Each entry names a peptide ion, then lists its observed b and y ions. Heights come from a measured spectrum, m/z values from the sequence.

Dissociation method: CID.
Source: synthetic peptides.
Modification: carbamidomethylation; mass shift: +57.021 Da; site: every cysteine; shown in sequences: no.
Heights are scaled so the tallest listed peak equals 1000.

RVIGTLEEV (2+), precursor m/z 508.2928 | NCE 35
247.129|99 [y2]
256.177|55 [b2]
264.169|1 [b5²⁺]
320.711|12 [b6²⁺]
369.261|133 [b3]
376.171|74 [y3]
385.232|122 [b7²⁺]
426.282|35 [b4]
449.753|1000 [b8²⁺]
489.255|114 [y4]
527.330|178 [b5]
590.303|10 [y5]
640.414|261 [b6]
647.325|74 [y6]
760.409|61 [y7]
769.457|458 [b7]
859.477|1 [y8]
898.499|375 [b8]

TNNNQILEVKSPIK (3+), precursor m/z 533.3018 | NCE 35
179.128|1 [y3²⁺]
216.098|147 [b2]
260.197|6 [y2]
286.692|12 [y5²⁺]
330.141|15 [b3]
336.226|118 [y6²⁺]
357.250|28 [y3]
400.747|114 [y7²⁺]
444.184|148 [b4]
444.282|148 [y4]
457.289|201 [y8²⁺]
513.832|181 [y9²⁺]
572.242|89 [b5]
572.377|89 [y5]
577.812|126 [b10²⁺]
577.861|126 [y10²⁺]
621.328|4 [b11²⁺]
634.882|245 [y11²⁺]
671.445|62 [y6]
685.326|60 [b6]
691.904|1000 [y12²⁺]
726.396|36 [b13²⁺]
748.925|259 [y13²⁺]
798.410|14 [b7]
800.488|79 [y7]
913.572|41 [y8]
927.453|18 [b8]
1026.521|19 [b9]
1026.656|19 [y9]
1154.616|3 [b10]
1154.714|3 [y10]
1241.648|1 [b11]

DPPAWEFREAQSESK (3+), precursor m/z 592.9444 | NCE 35
213.087|342 [b2]
225.613|18 [y4²⁺]
234.145|115 [y2]
289.643|6 [y5²⁺]
310.140|156 [b3]
325.161|6 [y6²⁺]
363.187|27 [y3]
381.177|227 [b4]
450.219|41 [y4]
467.733|68 [y8²⁺]
500.238|72 [b8²⁺]
541.267|501 [y9²⁺]
564.759|47 [b9²⁺]
567.256|530 [b5]
578.278|120 [y5]
605.789|291 [y10²⁺]
649.315|44 [y6]
664.307|50 [b11²⁺]
696.299|119 [b6]
698.828|1000 [y11²⁺]
707.823|27 [b12²⁺]
734.347|919 [y12²⁺]
778.358|60 [y7]
815.860|26 [b14²⁺]
831.400|50 [y14²⁺]
843.367|29 [b7]
934.459|5 [y8]
999.468|8 [b8]
1081.527|5 [y9]
1128.511|1 [b9]
1199.548|2 [b10]

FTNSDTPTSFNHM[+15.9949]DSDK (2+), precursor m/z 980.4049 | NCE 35
349.172|95 [y3]
363.166|10 [b3]
450.198|34 [b4]
464.199|60 [y4]
548.722|72 [y9²⁺]
565.225|284 [b5]
599.246|11 [y10²⁺]
611.234|107 [y5]
647.772|36 [y11²⁺]
666.273|267 [b6]
675.291|3 [b12²⁺]
698.296|167 [y12²⁺]
748.293|136 [y6]
755.809|46 [y13²⁺]
763.326|9 [b7]
799.325|151 [y14²⁺]
849.839|13 [b15²⁺]
856.347|296 [y15²⁺]
862.336|243 [y7]
864.373|63 [b8]
907.352|198 [b16²⁺]
951.405|38 [b9]
1009.404|128 [y8]
1096.436|203 [y9]
1098.474|44 [b10]
1197.484|62 [y10]
1212.517|72 [b11]
1294.537|1000 [y11]
1349.576|127 [b12]
1395.584|531 [y12]
1496.611|31 [b13]
1510.611|79 [y13]
1597.643|42 [y14]
1813.697|31 [b16]

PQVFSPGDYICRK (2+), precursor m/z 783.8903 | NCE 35
226.119|122 [b2]
303.214|16 [y2]
325.187|274 [b3]
456.224|7 [y7²⁺]
463.245|62 [y3]
472.255|122 [b4]
504.750|40 [y8²⁺]
548.266|47 [y9²⁺]
559.287|145 [b5]
576.329|59 [y4]
621.800|33 [y10²⁺]
656.340|28 [b6]
671.335|209 [y11²⁺]
710.838|98 [b12²⁺]
713.362|20 [b7]
735.364|100 [y12²⁺]
739.392|508 [y5]
828.389|257 [b8]
854.419|38 [y6]
911.440|59 [y7]
991.452|59 [b9]
1008.493|1000 [y8]
1095.525|563 [y9]
1104.536|23 [b10]
1242.594|477 [y10]
1264.567|14 [b11]
1341.662|285 [y11]
1420.668|9 [b12]
1469.721|6 [y12]

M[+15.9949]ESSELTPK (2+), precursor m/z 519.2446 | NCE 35
147.113|4 [y1]
229.652|1 [y4²⁺]
244.166|389 [y2]
277.085|320 [b2]
294.174|1 [y5²⁺]
337.690|1 [y6²⁺]
345.213|394 [y3]
364.117|120 [b3]
381.206|7 [y7²⁺]
445.727|6 [y8²⁺]
451.149|63 [b4]
458.297|120 [y4]
580.192|57 [b5]
587.340|89 [y5]
674.372|353 [y6]
693.276|97 [b6]
761.404|1000 [y7]
794.324|191 [b7]
890.447|82 [y8]
891.376|45 [b8]

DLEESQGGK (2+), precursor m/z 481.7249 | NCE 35
147.113|70 [y1]
195.111|12 [y4²⁺]
204.134|49 [y2]
229.118|462 [b2]
261.156|187 [y3]
303.148|22 [y6²⁺]
358.161|323 [b3]
367.669|114 [y7²⁺]
389.214|296 [y4]
424.211|144 [y8²⁺]
476.246|271 [y5]
487.203|57 [b4]
574.235|167 [b5]
605.289|701 [y6]
702.294|173 [b6]
734.332|1000 [y7]
759.316|31 [b7]
816.337|89 [b8]
847.416|17 [y8]

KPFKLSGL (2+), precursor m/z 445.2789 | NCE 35
132.102|10 [y1]
189.123|29 [y2]
226.155|52 [b2]
259.171|1 [y5²⁺]
276.155|36 [y3]
307.705|1 [b5²⁺]
332.705|5 [y6²⁺]
351.221|20 [b6²⁺]
373.223|39 [b3]
379.732|73 [b7²⁺]
381.231|427 [y7²⁺]
389.239|135 [y4]
501.318|25 [b4]
517.334|55 [y5]
614.402|47 [b5]
664.403|153 [y6]
701.434|31 [b6]
758.456|19 [b7]
761.456|1000 [y7]

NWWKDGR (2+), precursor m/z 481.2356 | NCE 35
175.119|32 [y1]
232.140|872 [y2]
238.135|11 [y4²⁺]
301.130|167 [b2]
308.156|6 [b4²⁺]
331.174|52 [y5²⁺]
347.167|187 [y3]
365.669|6 [b5²⁺]
394.180|9 [b6²⁺]
424.214|225 [y6²⁺]
475.262|291 [y4]
487.209|136 [b3]
615.304|27 [b4]
661.342|1000 [y5]
730.331|938 [b5]
787.352|56 [b6]
847.421|6 [y6]

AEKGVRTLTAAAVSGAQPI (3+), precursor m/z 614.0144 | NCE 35
201.087|2 [b2]
229.155|1000 [y2]
243.140|5 [b5²⁺]
321.190|1 [b6²⁺]
329.182|2 [b3]
357.213|36 [y3]
386.203|5 [b4]
428.250|13 [y4]
428.256|13 [b8²⁺]
478.780|12 [b9²⁺]
485.272|23 [y5]
514.298|28 [b10²⁺]
549.817|64 [b11²⁺]
572.304|104 [y6]
634.870|197 [b13²⁺]
641.373|7 [b6]
671.372|23 [y7]
678.386|145 [y14²⁺]
706.896|111 [b15²⁺]
742.409|210 [y8]
742.415|210 [b16²⁺]
742.421|210 [b7]
806.444|248 [b17²⁺]
813.446|15 [y9]
820.478|7 [y17²⁺]
854.971|16 [b18²⁺]
855.505|24 [b8]
884.484|5 [y10]
956.552|6 [b9]
985.531|2 [y11]
1027.589|6 [b10]
1098.615|8 [y12]
1098.627|8 [b11]
1169.664|5 [b12]
1199.663|1 [y13]
1268.732|3 [b13]
1355.764|1 [y14]
1412.786|2 [b15]
1483.823|1 [b16]

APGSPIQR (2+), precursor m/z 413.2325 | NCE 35
169.097|68 [b2]
175.119|24 [y1]
226.119|21 [b3]
257.161|94 [y4²⁺]
300.677|5 [y5²⁺]
303.178|19 [y2]
313.151|148 [b4]
329.188|16 [y6²⁺]
377.714|1000 [y7²⁺]
410.203|1 [b5]
416.262|3 [y3]
513.314|389 [y4]
523.287|6 [b6]
600.346|46 [y5]
651.346|17 [b7]
657.368|315 [y6]
754.421|12 [y7]

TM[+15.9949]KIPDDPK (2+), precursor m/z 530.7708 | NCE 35
244.166|583 [y2]
249.090|35 [b2]
286.140|1 [y5²⁺]
294.165|2 [b5²⁺]
342.682|3 [y6²⁺]
351.678|2 [b6²⁺]
359.193|36 [y3]
377.185|69 [b3]
406.729|10 [y7²⁺]
474.219|9 [y4]
480.247|17 [y8²⁺]
490.269|199 [b4]
571.272|182 [y5]
587.322|10 [b5]
684.356|69 [y6]
702.349|64 [b6]
812.451|96 [y7]
817.376|1000 [b7]
914.429|9 [b8]
959.487|1 [y8]

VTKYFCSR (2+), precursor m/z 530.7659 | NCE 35
175.119|17 [y1]
201.123|39 [b2]
262.151|19 [y2]
285.129|5 [y4²⁺]
320.179|7 [b5²⁺]
329.218|76 [b3]
366.660|4 [y5²⁺]
400.194|7 [b6²⁺]
422.182|175 [y3]
430.708|771 [y6²⁺]
481.232|281 [y7²⁺]
492.282|193 [b4]
569.250|463 [y4]
639.350|31 [b5]
732.313|1000 [y5]
799.381|15 [b6]
860.408|213 [y6]
886.413|18 [b7]
961.456|13 [y7]

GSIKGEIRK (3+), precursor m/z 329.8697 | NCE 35
145.061|74 [b2]
147.113|115 [y1]
152.111|1 [y2²⁺]
193.624|4 [b4²⁺]
208.653|642 [y3²⁺]
258.145|28 [b3]
273.174|11 [y4²⁺]
286.656|26 [b6²⁺]
301.685|127 [y5²⁺]
303.214|82 [y2]
343.198|12 [b7²⁺]
365.732|252 [y6²⁺]
386.240|6 [b4]
416.298|63 [y3]
421.248|217 [b8²⁺]
422.274|1000 [y7²⁺]
443.261|4 [b5]
465.790|155 [y8²⁺]
545.341|3 [y4]
572.304|128 [b6]
602.362|81 [y5]
685.388|1 [b7]
730.457|1 [y6]
841.489|1 [b8]